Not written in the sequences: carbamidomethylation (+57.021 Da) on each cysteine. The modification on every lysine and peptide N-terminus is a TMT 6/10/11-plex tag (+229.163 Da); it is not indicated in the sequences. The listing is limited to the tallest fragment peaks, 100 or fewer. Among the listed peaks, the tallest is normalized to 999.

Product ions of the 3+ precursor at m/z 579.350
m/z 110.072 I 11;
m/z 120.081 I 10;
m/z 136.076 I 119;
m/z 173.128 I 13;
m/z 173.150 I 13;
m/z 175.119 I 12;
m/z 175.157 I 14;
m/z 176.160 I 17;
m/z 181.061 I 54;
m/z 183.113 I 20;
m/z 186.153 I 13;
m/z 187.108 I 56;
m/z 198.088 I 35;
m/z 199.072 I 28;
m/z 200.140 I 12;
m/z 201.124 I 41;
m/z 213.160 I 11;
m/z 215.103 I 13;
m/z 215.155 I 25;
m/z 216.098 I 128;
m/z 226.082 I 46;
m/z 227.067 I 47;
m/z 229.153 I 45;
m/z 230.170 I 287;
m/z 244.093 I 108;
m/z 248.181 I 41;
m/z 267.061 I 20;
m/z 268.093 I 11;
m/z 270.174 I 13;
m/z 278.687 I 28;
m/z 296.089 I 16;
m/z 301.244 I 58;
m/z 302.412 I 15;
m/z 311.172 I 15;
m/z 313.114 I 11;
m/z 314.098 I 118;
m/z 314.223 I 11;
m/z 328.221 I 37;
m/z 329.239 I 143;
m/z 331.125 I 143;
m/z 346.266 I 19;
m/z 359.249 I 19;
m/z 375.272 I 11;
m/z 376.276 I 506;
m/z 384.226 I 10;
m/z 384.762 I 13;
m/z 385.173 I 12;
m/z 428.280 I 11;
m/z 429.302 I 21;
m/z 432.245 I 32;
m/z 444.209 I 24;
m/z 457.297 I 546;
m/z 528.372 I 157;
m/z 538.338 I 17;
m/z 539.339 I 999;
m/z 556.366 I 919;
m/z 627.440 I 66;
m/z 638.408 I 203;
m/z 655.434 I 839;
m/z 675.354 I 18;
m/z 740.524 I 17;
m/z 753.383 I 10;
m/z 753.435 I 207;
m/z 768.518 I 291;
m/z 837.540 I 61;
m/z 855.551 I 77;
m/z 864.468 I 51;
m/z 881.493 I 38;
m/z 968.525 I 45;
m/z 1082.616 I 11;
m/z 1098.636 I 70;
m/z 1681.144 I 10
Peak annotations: [(136.08, "immonium Y"), (173.13, "int LS-CO"), (183.11, "int LS-H2O"), (187.11, "int DV-CO"), (198.09, "int SQ-H2O"), (201.12, "int LS"), (213.16, "int VL"), (215.10, "int DV"), (216.10, "int SQ"), (230.17, "whole tag"), (244.09, "int QD"), (270.17, "y2++"), (301.24, "a1"), (313.11, "int SQD-H2O"), (329.24, "b1"), (331.13, "int SQD"), (359.25, "y1-NH3"), (376.28, "y1"), (429.30, "a2"), (432.25, "y5-H2O++"), (444.21, "int LSQD"), (457.30, "b2"), (528.37, "a3"), (539.34, "y2"), (556.37, "b3"), (627.44, "a4"), (638.41, "y3"), (655.43, "b4"), (740.52, "a5"), (753.44, "y4"), (768.52, "b5"), (837.54, "b6-H2O"), (855.55, "b6"), (864.47, "y5-NH3"), (881.49, "y5"), (968.53, "y6"), (1098.64, "b8")]
Leading candidate: VQVVLSQDVYK
Certainty: very high, 99%
Modified residues: only the fixed ones
Explained intensity: 89%
Bond coverage: 10 of 10
Organism: Synechococcus elongatus
Order not shown by the fragments: none

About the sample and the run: Source species: Synechococcus elongatus PCC 7942 = FACHB-805. Sample details: strain: PCC 7942; method: TMT labelling, nanoLC-MS/MS Q Exactive HF-X, HCD DDA; mixed conditions: uninduced, 2 h induced, 4 h induced degron system (3 replicates each). Digested with trypsin.